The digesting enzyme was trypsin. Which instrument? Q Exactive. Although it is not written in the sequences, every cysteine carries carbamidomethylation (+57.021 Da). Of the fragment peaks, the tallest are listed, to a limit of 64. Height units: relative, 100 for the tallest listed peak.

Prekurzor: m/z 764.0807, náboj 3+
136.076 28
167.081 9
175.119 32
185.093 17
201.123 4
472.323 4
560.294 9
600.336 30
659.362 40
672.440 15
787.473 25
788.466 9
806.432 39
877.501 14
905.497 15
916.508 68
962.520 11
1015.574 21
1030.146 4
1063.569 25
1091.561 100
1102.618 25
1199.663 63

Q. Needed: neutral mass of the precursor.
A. In daltons, 2289.220, from (m/z − 1.00728) × 3.

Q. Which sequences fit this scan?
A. RFQQVFVGEPSVEDTVAILR, probability 99%

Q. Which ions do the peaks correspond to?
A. y1 175.119 | y4 472.323 | y6 672.440 | y7 787.473 | y8 916.508 | y9 1015.574 | y10 1102.618 | y11 1199.663 | y11++ 600.336 | b4 560.294 | b5 659.362 | b6 806.432 | b7 905.497 | b8 962.520 | b9 1091.561 | a7 877.501 | a9 1063.569 | internal PS-H2O 167.081 | internal PS 185.093 | internal TV 201.123

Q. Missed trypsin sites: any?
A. missed=1; after R1.

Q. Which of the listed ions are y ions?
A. y1, y4, y6, y7, y8, y9, y10 and y11.

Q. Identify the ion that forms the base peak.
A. The signal at m/z 1091.561 is annotated b9: the first 9 residues (RFQQVFVGE), charge 1+.

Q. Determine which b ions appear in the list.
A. b4, b5, b6, b7, b8 and b9.